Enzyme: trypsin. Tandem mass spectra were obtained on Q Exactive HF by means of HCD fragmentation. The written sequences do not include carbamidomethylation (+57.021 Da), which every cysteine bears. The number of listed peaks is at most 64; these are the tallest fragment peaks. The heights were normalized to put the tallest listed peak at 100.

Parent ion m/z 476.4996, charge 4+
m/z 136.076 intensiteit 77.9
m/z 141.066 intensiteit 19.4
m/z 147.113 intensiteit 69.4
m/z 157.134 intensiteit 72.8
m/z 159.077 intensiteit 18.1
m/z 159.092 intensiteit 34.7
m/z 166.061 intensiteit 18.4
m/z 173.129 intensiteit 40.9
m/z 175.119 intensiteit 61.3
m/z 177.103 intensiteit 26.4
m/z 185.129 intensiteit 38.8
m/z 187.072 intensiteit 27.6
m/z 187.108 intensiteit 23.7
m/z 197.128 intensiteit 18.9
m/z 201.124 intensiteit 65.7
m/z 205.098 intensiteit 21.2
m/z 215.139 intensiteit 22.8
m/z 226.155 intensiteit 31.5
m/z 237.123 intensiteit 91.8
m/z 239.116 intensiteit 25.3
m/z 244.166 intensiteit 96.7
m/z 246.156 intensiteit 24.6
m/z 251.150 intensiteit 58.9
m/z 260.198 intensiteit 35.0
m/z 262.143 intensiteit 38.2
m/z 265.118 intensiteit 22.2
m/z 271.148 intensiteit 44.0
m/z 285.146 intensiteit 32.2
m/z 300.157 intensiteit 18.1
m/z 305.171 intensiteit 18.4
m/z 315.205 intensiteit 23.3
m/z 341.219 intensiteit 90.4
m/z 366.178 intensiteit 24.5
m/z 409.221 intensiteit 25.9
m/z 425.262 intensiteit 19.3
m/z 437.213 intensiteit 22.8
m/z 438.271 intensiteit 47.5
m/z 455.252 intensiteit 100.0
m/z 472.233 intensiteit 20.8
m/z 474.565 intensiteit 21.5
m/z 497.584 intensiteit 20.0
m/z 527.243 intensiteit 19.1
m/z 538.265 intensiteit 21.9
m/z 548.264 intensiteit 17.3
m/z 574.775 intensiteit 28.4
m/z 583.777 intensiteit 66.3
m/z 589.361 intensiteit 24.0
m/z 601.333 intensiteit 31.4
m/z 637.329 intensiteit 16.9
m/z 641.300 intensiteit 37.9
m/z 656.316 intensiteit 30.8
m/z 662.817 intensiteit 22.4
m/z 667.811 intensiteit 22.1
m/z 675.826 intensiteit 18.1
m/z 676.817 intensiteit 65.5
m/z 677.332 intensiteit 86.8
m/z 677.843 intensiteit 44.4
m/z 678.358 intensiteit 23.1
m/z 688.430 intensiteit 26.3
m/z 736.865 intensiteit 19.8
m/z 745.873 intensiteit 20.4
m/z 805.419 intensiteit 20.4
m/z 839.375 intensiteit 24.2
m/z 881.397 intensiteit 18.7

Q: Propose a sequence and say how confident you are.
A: LADLHTVEDERWPPPK, probability 0.99

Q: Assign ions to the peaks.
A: 147.113 [y1]; 157.134 [a2]; 159.092 [Imm-W]; 185.129 [b2]; 226.155 [y2-H2O]; 244.166 [y2]; 300.157 [b3]; 341.219 [y3]; 366.178 [int DLH]; 437.213 [int ADLH]; 438.271 [y4]; 455.252 [y7²⁺]; 472.233 [int ERW]; 497.584 [y12³⁺]; 736.865 [y12-H2O²⁺]; 745.873 [y12²⁺]